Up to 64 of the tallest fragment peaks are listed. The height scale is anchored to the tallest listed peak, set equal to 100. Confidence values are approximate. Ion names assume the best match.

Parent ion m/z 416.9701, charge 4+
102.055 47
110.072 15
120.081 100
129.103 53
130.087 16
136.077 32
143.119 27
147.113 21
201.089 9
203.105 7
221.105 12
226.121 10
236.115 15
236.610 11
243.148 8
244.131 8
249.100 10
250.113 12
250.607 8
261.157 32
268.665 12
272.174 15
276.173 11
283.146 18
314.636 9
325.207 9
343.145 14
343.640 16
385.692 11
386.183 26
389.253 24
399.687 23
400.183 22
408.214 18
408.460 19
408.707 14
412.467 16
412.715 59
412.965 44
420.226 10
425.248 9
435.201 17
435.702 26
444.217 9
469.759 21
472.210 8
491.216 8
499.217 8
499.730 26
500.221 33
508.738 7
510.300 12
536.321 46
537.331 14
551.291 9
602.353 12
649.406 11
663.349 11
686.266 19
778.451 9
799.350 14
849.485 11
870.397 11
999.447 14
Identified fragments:
147.113: y1+ +K
261.157: y2+ +N
389.253: y3+ +K
536.321: y4+ +F
268.665: y4++
649.406: y5+ +L
325.207: y5++
778.451: y6+ +E
849.485: y7+ +A
425.248: y7++
510.300: y9++ +GL
508.738: b9++
129.103: y1-H2O+
130.087: y1-NH3+
243.148: y2-H2O+
244.131: y2-NH3+
249.100: b2-NH3+
499.217: b4-H2O+
250.113: b4-H2O++
250.607: b4-NH3++
314.636: b5-H2O++
686.266: b6-NH3+
343.145: b6-H2O++
343.640: b6-NH3++
799.350: b7-NH3+
399.687: b7-H2O++
400.183: b7-NH3++
870.397: b8-NH3+
435.702: b8-NH3++
499.730: b9-H2O++
500.221: b9-NH3++
412.467: precursor-H2O++++
412.715: precursor-NH3++++
201.089: int(AE)
276.173: int(FK)
102.055: immonium E
110.072: immonium H
120.081: immonium F
412.965: precursor-NH3++++ M+1
Proposed peptide: QHNHEGLAELFKNK, 99%
PTMs: none; Chemical formula: C73H113N23O22; Monoisotopic mass: 1663.8431 Da; Neutral mass: 1663.851 Da; Specificity: one end was not made by the enzyme; Order not fixed by the main ion series: Q1-E5, G6-L7

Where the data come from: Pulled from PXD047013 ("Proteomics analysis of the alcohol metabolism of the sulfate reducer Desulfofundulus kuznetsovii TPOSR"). The sample analysed here came from Desulfofundulus sp. TPOSR. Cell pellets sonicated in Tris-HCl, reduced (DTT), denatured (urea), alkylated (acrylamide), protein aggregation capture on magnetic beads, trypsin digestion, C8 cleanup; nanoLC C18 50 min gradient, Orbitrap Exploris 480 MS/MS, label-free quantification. The sample: strain: TPOSR (DSM 110707); genome: GCF_011393055.1; material: cells; treatment: methanol (20 mM) as electron donor; time: mid-exponential phase. The proteins were cleaved with trypsin. Instrument: Orbitrap Exploris 480, HCD.